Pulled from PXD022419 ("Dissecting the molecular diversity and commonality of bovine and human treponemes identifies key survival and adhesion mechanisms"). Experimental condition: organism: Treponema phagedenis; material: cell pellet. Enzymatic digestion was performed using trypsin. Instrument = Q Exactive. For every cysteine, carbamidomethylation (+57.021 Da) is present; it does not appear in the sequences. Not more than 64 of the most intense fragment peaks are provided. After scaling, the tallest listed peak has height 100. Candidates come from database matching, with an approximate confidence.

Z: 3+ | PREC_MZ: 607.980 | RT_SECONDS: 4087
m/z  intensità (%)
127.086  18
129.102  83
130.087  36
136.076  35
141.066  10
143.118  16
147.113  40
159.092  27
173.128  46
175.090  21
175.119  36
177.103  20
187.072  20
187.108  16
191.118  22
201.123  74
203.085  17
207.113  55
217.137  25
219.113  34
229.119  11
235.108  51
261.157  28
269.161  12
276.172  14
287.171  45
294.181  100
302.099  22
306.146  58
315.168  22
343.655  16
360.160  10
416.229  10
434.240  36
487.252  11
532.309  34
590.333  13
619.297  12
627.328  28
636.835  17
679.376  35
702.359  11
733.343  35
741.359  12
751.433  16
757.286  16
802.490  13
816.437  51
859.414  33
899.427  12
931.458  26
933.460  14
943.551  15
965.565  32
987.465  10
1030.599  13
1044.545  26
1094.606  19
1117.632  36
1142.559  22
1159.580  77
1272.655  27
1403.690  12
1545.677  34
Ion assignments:
y1-H2O 129.102
y1-NH3 130.087
y1 147.113
a2 173.128
b2 201.123
y2 261.157
int(SFA) 306.146
int(MLD) 360.160
y5 532.309
y11²⁺ 636.835
y6 679.376
y12²⁺ 702.359
y7 816.437
y8 931.458
y9 1044.545
y10-NH3 1142.559
y10 1159.580
y11 1272.655
y12 1403.690
Proposed peptides:
* ISFAMLDIDHFGTLNK 99%
Modifications: none
Formula: C83H128N20O24S
Monoisotopic mass: 1820.9131 Da
Intensity explained: 40%
Bond coverage: 11 of 15
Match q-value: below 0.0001
Order not fixed by the main ion series: I1-S2, F3-A4, G12-L14